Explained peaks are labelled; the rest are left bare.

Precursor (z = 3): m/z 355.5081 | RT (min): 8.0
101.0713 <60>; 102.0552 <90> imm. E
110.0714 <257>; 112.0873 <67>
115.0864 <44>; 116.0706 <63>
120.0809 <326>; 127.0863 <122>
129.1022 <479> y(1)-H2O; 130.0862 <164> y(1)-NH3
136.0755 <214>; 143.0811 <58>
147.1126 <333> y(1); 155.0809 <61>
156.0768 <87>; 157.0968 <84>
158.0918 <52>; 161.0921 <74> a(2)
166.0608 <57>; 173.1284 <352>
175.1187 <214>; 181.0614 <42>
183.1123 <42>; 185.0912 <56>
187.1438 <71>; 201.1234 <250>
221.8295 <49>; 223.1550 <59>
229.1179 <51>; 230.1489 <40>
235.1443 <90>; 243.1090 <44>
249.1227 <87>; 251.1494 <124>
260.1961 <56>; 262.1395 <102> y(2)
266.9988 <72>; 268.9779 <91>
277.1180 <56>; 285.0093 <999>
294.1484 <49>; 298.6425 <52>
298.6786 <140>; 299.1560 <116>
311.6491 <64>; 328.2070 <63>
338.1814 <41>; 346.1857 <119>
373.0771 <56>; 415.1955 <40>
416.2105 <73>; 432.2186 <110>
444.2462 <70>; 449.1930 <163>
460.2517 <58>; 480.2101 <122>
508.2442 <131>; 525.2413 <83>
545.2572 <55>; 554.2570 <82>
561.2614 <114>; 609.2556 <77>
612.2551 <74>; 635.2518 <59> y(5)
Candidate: TSLKEDEDK, probability 90%
Mods: none
Elemental formula: C43H73N11O20
Calculated mass: 1063.5033 Da
Precursor mass error: -0.8 ppm
Matched intensity: 17%
Protein: Cytoskeleton-associated protein 5 (CKAP5, Q14008)
Position in protein: 1148-1156
Protein's organism: Homo sapiens
Observed mass: 1063.502 Da
Order taken from the database: T1-K4, E5-E7

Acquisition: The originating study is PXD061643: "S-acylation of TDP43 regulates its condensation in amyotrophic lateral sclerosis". Origin (species): Homo sapiens. Experimental condition: strain: SH-SY5Y; material: cells; genotype: TurboID-TDP43 wild type; extract: streptavidin pull-down. The digest was prepared with trypsin. These are HCD spectra acquired on Q Exactive.